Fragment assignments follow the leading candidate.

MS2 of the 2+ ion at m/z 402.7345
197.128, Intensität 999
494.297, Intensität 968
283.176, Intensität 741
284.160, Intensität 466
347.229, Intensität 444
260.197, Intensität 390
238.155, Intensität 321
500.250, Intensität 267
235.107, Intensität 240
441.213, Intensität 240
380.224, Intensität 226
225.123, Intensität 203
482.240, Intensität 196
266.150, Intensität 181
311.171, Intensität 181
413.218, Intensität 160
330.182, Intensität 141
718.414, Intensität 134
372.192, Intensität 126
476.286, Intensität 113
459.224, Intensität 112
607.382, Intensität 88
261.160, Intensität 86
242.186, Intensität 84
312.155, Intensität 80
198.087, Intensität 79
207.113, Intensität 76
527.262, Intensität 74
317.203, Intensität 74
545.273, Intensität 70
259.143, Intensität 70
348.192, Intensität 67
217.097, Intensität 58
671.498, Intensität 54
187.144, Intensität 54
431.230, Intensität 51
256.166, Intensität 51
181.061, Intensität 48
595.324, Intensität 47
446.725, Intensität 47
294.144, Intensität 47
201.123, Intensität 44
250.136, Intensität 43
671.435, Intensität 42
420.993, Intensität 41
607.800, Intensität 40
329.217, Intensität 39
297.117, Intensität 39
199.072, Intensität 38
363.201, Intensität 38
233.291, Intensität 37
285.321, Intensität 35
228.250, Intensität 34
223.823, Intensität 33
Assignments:
181.061 → b2-NH3
197.128 → T[Dehydrated]I internal
198.087 → b2
201.123 → SI internal
207.113 → FS-CO internal
217.097 → FS-H2O internal
235.107 → FS internal
242.186 → y2-H2O
260.197 → y2
261.160 → IF internal
283.176 → a3
294.144 → b3-NH3
311.171 → b3
329.217 → y3-H2O
330.182 → IFS-H2O internal
347.229 → y3
348.192 → IFS internal
431.230 → T[Dehydrated]IFS internal
441.213 → b4-NH3
476.286 → y4-H2O
494.297 → y4
527.262 → b5-H2O
545.273 → b5
607.382 → y5
Candidates: {"NT[Dehydrated]IFSIK": "good, 90%"}
Chemical formula: C38H61N9O10
Calculated monoisotopic mass: 803.4541 Da
Precursor mass error: +0.4 ppm
Protein's organism: Chlorobaculum tepidum
Order not fixed by the main ion series: N1-T2, I6-K7

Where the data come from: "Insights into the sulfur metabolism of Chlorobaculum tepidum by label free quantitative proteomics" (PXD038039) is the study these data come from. Taxonomy: Chlorobaculum tepidum TLS. The sample: material: whole cell lysate; time: 40 hours post incubation. The peptides come from proteins digested with trypsin. The data were collected using HCD fragmentation.